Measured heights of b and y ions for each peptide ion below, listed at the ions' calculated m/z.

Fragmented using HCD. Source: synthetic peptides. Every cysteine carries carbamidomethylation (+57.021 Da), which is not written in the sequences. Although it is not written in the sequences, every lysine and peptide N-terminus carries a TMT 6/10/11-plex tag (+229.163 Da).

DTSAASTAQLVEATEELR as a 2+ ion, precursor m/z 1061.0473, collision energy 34
175.119=78.6 <y1>
288.203=78.6 <y2>
345.197=100.0 <b1>
417.246=25.0 <y3>
446.245=32.2 <b2>
533.277=42.8 <b3>
604.314=67.9 <b4>
647.336=21.4 <y5>
675.351=78.6 <b5>
718.373=67.9 <y6>
762.383=28.6 <b6>
847.416=46.4 <y7>
863.431=28.6 <b7>
934.468=35.7 <b8>
946.484=42.8 <y8>
1059.568=32.2 <y9>
1062.526=67.9 <b9>
1175.611=35.7 <b10>
1187.627=25.0 <y10>
1258.664=21.4 <y11>
1274.679=35.7 <b11>
1359.711=25.0 <y12>
1403.722=25.0 <b12>
1446.743=57.1 <y13>
1588.818=25.0 <y15>
1675.850=17.9 <y16>
1776.897=21.4 <y17>

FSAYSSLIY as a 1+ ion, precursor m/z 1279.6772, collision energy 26
377.239=6.0 <b1>
464.271=5.0 <b2>
535.308=13.0 <b3>
698.371=22.0 <b4>
785.403=19.0 <b5>
872.435=31.0 <b6>
985.519=72.0 <b7>
1098.603=100.0 <b8>

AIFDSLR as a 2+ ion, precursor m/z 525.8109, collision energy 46
175.119=100.0 <y1>
288.203=10.0 <y2>
301.207=66.0 <b1>
375.235=80.0 <y3>
414.291=55.0 <b2>
490.262=6.0 <y4>
561.360=22.0 <b3>
637.330=8.0 <y5>
676.387=83.0 <b4>
750.414=5.0 <y6>
763.419=12.0 <b5>

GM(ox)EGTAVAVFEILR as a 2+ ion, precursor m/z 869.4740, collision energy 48
175.119=100.0 <y1>
287.192=39.0 <b1>
288.203=17.0 <y2>
401.287=33.0 <y3>
434.227=2.0 <b2>
530.330=6.0 <y4>
563.270=2.0 <b3>
620.291=1.0 <b4>
677.398=5.0 <y5>
721.339=5.0 <b5>
776.466=4.0 <y6>
792.376=11.0 <b6>
847.504=5.0 <y7>
891.444=3.0 <b7>
946.572=3.0 <y8>
962.481=5.0 <b8>
1017.609=13.0 <y9>
1118.657=2.0 <y10>
1175.678=6.0 <y11>
1304.721=3.0 <y12>